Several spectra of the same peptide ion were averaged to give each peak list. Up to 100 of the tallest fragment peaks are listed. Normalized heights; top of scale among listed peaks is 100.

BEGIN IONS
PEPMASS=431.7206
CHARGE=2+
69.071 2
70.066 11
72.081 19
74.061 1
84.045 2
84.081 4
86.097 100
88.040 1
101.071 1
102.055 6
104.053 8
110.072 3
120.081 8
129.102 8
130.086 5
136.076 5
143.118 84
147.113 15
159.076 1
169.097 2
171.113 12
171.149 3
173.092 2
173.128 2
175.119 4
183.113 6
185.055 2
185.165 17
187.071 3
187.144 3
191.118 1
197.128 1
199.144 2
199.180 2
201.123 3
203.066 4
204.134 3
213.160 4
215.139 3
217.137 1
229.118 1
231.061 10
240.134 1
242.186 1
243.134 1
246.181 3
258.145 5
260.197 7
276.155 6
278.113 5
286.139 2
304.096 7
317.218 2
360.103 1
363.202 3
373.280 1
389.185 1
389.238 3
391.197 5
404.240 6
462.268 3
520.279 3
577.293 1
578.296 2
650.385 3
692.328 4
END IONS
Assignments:
m/z 147.11: y1+ +K
m/z 276.16: y2+ +E
m/z 389.24: y3+ +L
m/z 520.28: y4+ +M
m/z 692.33: y6+ +GD
m/z 171.11: b2+ +GL
m/z 129.10: y1-H2O+
m/z 130.09: y1-NH3+
m/z 258.15: y2-H2O+
m/z 143.12: a2+
m/z 215.14: internal LE-CO
m/z 243.13: internal LE
m/z 286.14: internal LGD
m/z 304.10: internal GDM
m/z 84.05: imm(E-H2O)
m/z 84.08: imm(K-NH3)
m/z 86.10: imm(L/I)
m/z 88.04: imm(D)
m/z 102.06: imm(E)
m/z 104.05: imm(M)
Sequences that fit:
  GLGDMLEK 98%
Theoretical neutral mass: 861.4266 Da
Source protein: Uncharacterized protein YahJ (yahJ, P77554)
Protein positions: 372-379
Taxon: Escherichia coli
Residues whose order the peaks leave open: G1-L2, G3-D4

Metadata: Organism of origin: Escherichia coli. The fragments were produced by HCD.